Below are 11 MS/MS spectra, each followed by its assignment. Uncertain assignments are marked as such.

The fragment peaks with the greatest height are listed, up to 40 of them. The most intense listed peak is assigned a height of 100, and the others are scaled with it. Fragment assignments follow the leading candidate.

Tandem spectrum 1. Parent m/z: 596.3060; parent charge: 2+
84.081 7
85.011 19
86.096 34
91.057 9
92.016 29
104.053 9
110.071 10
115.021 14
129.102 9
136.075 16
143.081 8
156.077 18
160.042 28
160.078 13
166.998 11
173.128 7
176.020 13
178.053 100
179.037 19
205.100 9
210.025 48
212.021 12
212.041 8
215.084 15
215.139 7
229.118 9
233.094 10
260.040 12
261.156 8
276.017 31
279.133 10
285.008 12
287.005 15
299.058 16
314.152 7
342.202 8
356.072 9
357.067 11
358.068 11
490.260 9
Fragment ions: 86.10 (L/I immonium), 215.08 (b(2)-18), 233.09 (b(2)), 104.05 (M immonium), 205.10 (a(2)), 129.10 (y(1)-18), 490.26 (y(4)), 261.16 (y(2)), 84.08 (K-17 immonium), 314.15 (b(3)-18)
Rank 1: MTVQLETQNK
Confidence: 0.90
Runners-up: nothing close
Calculated monoisotopic mass: 1190.5965 Da
Intensity explained: 18%
Backbone bonds with an ion: 3 of 9
Protein match: Biliverdin reductase A (Blvra, Q9CY64)

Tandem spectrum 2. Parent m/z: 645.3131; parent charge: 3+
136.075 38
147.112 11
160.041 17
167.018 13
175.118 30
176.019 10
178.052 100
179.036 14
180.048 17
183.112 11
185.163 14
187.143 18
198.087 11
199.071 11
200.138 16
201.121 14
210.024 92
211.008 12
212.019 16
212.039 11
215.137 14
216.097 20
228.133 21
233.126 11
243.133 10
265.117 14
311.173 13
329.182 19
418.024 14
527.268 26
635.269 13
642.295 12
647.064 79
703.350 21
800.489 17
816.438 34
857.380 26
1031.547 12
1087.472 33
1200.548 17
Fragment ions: 136.08 (Y immonium), 1087.47 (y(10)), 175.12 (y(1)), 857.38 (y(8)), 527.27 (y(5)), 216.10 (SGA internal), 329.18 (b(3)), 187.14 (a(2)), 1200.55 (y(11)), 215.14 (b(2)), 311.17 (b(3)-18), 642.30 (y(6)), 198.09 (SGA-18 internal)
Rank 1: LTNLEYLTESQDSGAHR
Confidence: 0.99
Runners-up: nothing close
Calculated monoisotopic mass: 1932.9177 Da
Intensity explained: 31%
Backbone bonds with an ion: 8 of 16
Protein match: Inactive serine/threonine-protein kinase TEX14 (Tex14, Q7M6U3)

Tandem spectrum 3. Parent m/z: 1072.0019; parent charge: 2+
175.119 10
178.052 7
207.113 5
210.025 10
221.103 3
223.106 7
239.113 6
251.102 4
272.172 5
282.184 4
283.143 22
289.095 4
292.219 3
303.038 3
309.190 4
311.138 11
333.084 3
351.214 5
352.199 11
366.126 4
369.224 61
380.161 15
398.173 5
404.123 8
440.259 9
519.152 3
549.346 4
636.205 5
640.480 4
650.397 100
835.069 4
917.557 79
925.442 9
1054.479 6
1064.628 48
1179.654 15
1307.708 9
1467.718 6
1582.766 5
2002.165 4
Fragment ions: 650.40 (y(6)), 917.56 (y(9)), 369.22 (y(3)), 1064.63 (y(10)), 283.14 (a(2)), 1179.65 (y(11)), 380.16 (b(3)-18), 352.20 (y(3)-17), 311.14 (b(2)), 175.12 (y(1)), 440.26 (y(4)), 1307.71 (y(13)), 404.12 (DC(+57.02)GA internal), 223.11 (SY-28 internal), 351.21 (y(3)-18), 1582.77 (y(15)), 398.17 (b(3)), 272.17 (y(2)), 366.13 (SYD internal), 251.10 (SY internal), 289.10 (C(+57.02)GA internal), 333.08 (DC(+57.02)G internal)
Rank 1: YFSYDC(+57.02)GADFPGIPLAPPR
Confidence: 0.99
Runners-up: nothing close
Calculated monoisotopic mass: 2141.9881 Da
Intensity explained: 83%
Backbone bonds with an ion: 12 of 18
Protein match: Laminin subunit beta-2 (Lamb2, Q61292)

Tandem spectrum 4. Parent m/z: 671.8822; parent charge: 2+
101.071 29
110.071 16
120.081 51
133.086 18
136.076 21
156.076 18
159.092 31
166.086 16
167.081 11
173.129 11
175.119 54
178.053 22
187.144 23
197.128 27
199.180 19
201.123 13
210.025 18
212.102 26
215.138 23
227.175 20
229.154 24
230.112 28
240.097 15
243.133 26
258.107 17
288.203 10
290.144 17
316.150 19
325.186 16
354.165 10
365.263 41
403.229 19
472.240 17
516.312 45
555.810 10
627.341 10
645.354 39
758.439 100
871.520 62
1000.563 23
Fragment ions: 758.44 (y(6)), 871.52 (y(7)), 175.12 (y(1)), 516.31 (y(4)), 645.35 (y(5)), 101.07 (Q immonium), 230.11 (TQ internal), 197.13 (b(2)-18), 212.10 (TQ-18 internal), 243.13 (EI internal), 1000.56 (y(8)), 187.14 (a(2)), 215.14 (b(2)), 227.18 (IL internal), 199.18 (IL-28 internal), 403.23 (y(3)), 290.14 (y(2)), 472.24 (b(4)), 258.11 (QE internal), 325.19 (b(3)-18), 240.10 (QE-18 internal), 555.81 (y(9)-18^2), 627.34 (y(5)-18)
Rank 1: LTQEILELIDR
Confidence: 0.99
Runners-up: nothing close
Calculated monoisotopic mass: 1341.7504 Da
Intensity explained: 65%
Backbone bonds with an ion: 9 of 10
Protein match: IQ motif and ubiquitin-like domain-containing protein (Iqub, Q8CDK3)

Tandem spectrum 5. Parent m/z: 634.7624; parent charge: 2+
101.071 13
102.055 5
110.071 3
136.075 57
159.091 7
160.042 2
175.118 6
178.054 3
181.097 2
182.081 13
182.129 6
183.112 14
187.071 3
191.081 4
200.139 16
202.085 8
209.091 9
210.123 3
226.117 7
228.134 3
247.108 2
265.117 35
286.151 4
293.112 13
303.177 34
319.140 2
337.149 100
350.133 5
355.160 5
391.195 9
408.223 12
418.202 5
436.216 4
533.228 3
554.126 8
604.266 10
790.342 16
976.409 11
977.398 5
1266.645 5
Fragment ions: 136.08 (Y immonium), 265.12 (a(2)), 303.18 (y(2)), 790.34 (y(6)), 293.11 (b(2)), 101.07 (Q immonium), 976.41 (y(8)), 604.27 (y(5)), 159.09 (W immonium), 175.12 (y(1)), 418.20 (y(3)), 102.06 (E immonium), 350.13 (b(3)), 286.15 (y(2)-17), 533.23 (y(4)), 187.07 (EG internal)
Rank 1: YEGEWADDQR
Confidence: 0.99
Runners-up: nothing close
Calculated monoisotopic mass: 1267.5105 Da
Intensity explained: 48%
Backbone bonds with an ion: 8 of 9
Protein match: Radial spoke head 1 homolog (Rsph1, Q8VIG3)

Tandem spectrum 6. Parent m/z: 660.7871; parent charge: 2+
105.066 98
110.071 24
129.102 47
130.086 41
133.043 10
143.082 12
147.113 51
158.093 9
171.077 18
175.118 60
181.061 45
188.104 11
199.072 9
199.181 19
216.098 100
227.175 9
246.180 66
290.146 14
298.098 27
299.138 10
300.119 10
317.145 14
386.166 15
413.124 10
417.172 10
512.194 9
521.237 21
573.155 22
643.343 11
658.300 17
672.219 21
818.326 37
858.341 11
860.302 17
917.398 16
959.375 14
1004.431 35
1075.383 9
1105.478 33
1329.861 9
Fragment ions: 216.10 (b(2)), 246.18 (y(2)), 147.11 (y(1)), 129.10 (y(1)-18), 130.09 (y(1)-17), 818.33 (y(6)), 1004.43 (y(8)), 1105.48 (y(9)), 298.10 (C(+57.02)H internal), 110.07 (H immonium), 573.16 (C(+57.02)HC(+57.02)D internal), 521.24 (y(4)), 658.30 (y(5)), 917.40 (y(7)), 386.17 (b(4)-18), 317.15 (b(3)), 188.10 (a(2)), 133.04 (C(cam) immonium), 300.12 (b(3)-17), 413.12 (HC(+57.02)D internal), 299.14 (b(3)-18), 1075.38 (b(9)), 199.07 (b(2)-17), 512.19 (HC(+57.02)DV internal)
Rank 1: SQTSVC(+57.02)HC(+57.02)DVK
Confidence: 0.99
Runners-up: nothing close
Calculated monoisotopic mass: 1319.5598 Da
Intensity explained: 63%
Backbone bonds with an ion: 8 of 10
Protein match: E3 ubiquitin-protein ligase TRIM69 (Trim69, Q80X56)

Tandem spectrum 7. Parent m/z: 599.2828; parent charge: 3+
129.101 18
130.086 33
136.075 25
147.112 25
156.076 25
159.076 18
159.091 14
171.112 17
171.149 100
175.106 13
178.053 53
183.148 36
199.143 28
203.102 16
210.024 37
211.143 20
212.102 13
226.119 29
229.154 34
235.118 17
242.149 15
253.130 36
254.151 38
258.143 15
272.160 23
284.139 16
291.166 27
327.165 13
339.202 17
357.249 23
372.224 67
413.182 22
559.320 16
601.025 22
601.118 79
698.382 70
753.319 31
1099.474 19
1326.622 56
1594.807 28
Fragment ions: 698.38 (y(6)), 372.22 (y(3)), 130.09 (y(1)-17), 753.32 (b(6)), 147.11 (y(1)), 413.18 (EPW internal), 129.10 (y(1)-18), 258.14 (y(2)-17), 159.09 (W immonium), 327.17 (PTQ internal), 212.10 (b(2))
Rank 1: NPEPWEMVDPTQPQK
Confidence: 0.90
Runners-up: nothing close
Calculated monoisotopic mass: 1794.8247 Da
Intensity explained: 27%
Backbone bonds with an ion: 5 of 14
Protein match: Normal mucosa of esophagus-specific gene 1 protein (Nmes1, Q810Q5)

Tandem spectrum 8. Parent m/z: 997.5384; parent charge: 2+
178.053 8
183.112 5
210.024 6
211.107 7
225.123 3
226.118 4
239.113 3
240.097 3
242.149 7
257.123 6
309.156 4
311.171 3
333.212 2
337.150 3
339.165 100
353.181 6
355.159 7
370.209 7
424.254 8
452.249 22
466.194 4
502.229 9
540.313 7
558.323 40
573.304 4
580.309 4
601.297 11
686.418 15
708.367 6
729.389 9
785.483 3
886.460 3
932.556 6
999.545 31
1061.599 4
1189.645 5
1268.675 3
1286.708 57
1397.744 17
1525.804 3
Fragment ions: 339.17 (b(3)), 1286.71 (y(13)), 558.32 (y(6)), 452.25 (b(4)), 1397.74 (y(14)-17), 424.25 (a(4)), 242.15 (QL internal), 211.11 (b(2)), 370.21 (QLQ internal), 540.31 (y(6)-18), 708.37 (b(6)), 257.12 (QQ internal), 183.11 (a(2)), 226.12 (PGA internal), 580.31 (b(5)), 311.17 (a(3)), 1525.80 (y(15)-17), 333.21 (y(3))
Rank 1: (-17.03)-QVQLQQSGSELVRPGASVK
Confidence: 0.90
Runners-up: nothing close
Calculated monoisotopic mass: 1993.0593 Da
Intensity explained: 67%
Backbone bonds with an ion: 7 of 18
Protein match: ScFv 6H8 protein (scFv 6H8, Q7TQM2)

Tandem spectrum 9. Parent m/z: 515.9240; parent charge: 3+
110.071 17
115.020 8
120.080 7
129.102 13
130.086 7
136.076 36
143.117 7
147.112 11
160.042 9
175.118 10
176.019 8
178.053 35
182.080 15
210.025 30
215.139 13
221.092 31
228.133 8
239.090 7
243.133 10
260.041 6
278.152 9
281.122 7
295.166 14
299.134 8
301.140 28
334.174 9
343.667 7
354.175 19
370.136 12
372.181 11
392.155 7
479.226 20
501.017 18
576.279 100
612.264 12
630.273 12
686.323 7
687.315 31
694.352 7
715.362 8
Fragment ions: 576.28 (y(6)), 687.32 (y(7)-17), 479.23 (y(5)), 129.10 (y(1)-18), 215.14 (a(2)), 630.27 (b(7)), 612.26 (b(7)-18), 147.11 (y(1)), 243.13 (b(2)), 278.15 (y(2)), 228.13 (GGL internal), 299.13 (PGGS internal), 343.67 (y(7)-18^2), 686.32 (y(7)-18), 130.09 (y(1)-17)
Rank 1: LEESGGGLVQPGGSMK
Confidence: 0.60
Runners-up: IEESGGGLVQPGGSMK (prob. 0.25)
These differ only by I and L, which have the same mass.

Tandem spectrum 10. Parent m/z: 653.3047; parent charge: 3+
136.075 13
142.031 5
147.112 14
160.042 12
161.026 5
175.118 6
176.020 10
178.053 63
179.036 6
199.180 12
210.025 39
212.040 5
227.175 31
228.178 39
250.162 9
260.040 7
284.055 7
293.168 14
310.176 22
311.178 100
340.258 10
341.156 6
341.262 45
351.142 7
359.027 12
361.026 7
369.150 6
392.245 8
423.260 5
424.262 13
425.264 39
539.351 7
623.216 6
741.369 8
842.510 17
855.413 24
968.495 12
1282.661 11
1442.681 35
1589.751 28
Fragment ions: 855.41 (y(8)), 147.11 (y(1)), 136.08 (Y immonium), 968.50 (y(9))
Rank 1: (-17.03)-QGASGMC(+57.02)TTLISSNGYLSK
Confidence: 0.60
Runners-up: nothing close

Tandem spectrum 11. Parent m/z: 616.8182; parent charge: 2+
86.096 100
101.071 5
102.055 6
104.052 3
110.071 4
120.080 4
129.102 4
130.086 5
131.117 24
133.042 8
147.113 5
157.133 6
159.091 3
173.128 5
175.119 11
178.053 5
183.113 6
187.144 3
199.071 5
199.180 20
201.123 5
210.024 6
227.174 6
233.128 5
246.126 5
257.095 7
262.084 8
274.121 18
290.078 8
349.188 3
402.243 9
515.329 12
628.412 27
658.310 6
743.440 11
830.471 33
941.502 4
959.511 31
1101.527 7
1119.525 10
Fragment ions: 86.10 (L/I immonium), 830.47 (y(7)), 959.51 (y(8)), 628.41 (y(5)), 199.18 (LL-28 internal), 274.12 (b(2)), 515.33 (y(4)), 175.12 (y(1)), 743.44 (y(6)), 402.24 (y(3)), 262.08 (C(+57.02)E-28 internal), 133.04 (C(cam) immonium), 290.08 (C(+57.02)E internal), 1101.53 (y(9)-18), 102.06 (E immonium), 227.17 (LL internal), 246.13 (a(2)), 941.50 (y(8)-18)
Rank 1: IC(+57.02)ESDLLNLR
Confidence: 0.99
Runners-up: nothing close
Calculated monoisotopic mass: 1231.6231 Da
Intensity explained: 71%
Backbone bonds with an ion: 7 of 9
Protein match: Transketolase-like protein 2 (Tktl2, Q9D4D4)

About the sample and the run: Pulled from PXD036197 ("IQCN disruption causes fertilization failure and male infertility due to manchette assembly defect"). The sample comes from Mus musculus. Testis lysates immunoprecipitated with calmodulin 1/2/3 antibody cross-linked to Protein A/G magnetic beads; eluents analysed by nanoLC-MS/MS on Q Exactive HF(-X), HCD; MaxQuant LFQ. Digestion: trypsin. The spectra were recorded on Q Exactive HF. Fragments with a clear isotope pattern were recalculated as singly charged ions.